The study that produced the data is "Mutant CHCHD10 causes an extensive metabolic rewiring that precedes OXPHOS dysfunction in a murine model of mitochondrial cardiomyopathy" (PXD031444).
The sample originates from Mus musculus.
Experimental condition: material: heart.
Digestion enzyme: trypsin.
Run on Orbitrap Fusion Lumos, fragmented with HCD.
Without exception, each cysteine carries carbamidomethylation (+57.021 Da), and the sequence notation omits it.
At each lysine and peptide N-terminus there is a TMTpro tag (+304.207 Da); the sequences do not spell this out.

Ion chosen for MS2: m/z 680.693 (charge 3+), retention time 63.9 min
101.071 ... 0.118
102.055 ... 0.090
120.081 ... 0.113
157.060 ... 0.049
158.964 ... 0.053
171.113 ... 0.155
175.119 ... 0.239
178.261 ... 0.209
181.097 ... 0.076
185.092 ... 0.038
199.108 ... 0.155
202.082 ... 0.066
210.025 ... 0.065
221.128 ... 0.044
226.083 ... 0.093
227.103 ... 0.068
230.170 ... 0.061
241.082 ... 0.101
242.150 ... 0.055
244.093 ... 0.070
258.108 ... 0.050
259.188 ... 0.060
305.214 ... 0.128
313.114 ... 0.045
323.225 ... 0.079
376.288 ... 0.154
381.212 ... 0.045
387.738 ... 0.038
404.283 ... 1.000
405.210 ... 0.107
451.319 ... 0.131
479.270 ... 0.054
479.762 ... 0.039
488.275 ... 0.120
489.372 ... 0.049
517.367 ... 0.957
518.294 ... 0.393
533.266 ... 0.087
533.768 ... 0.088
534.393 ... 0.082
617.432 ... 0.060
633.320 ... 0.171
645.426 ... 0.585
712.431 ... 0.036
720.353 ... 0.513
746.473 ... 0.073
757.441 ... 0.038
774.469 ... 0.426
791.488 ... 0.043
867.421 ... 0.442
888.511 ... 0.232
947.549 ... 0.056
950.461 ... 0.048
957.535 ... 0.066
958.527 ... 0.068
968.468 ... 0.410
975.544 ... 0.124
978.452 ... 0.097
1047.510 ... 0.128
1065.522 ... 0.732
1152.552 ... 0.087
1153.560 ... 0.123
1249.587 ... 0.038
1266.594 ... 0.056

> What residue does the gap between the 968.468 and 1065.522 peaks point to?
For a gap of 97.054, the match is proline (P), with residue mass 97.053.

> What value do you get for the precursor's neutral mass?
2039.057 Da, from (m/z − 1.00728) × 3.

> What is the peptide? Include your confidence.
1) VLQENSPTFSDLTER (99%)

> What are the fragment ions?
101.071 is Imm-Q, 102.055 is Imm-E, 120.081 is Imm-F, 171.113 is internal-PT-CO, 175.119 is y1, 181.097 is internal-PT-H2O, 185.092 is internal-SP, 199.108 is internal-PT, 202.082 is internal-NS, 226.083 is internal-EN-H2O, 242.150 is internal-LQ, 244.093 is internal-EN, 258.108 is internal-QE, 305.214 is whole tag, 376.288 is a1, 404.283 is b1, 405.210 is y3, 489.372 is a2, 517.367 is b2, 518.294 is y4, 533.266 is y9++, 533.768 is y9++ isotope, 617.432 is a3, 633.320 is y5, 645.426 is b3, 720.353 is y6, 746.473 is a4, 757.441 is b4-NH3, 774.469 is b4, 867.421 is y7, 888.511 is b5, 947.549 is a6, 950.461 is y8-H2O, 957.535 is b6-H2O, 968.468 is y8, 975.544 is b6, 1047.510 is y9-H2O, 1065.522 is y9, 1152.552 is y10, 1153.560 is y10 isotope, 1266.594 is y11

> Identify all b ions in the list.
b1, b2, b3, b4, b5 and b6.

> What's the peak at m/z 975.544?
It is b6 at m/z 975.544: the first 6 residues (VLQENS), charge 1+.

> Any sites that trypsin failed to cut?
There are none.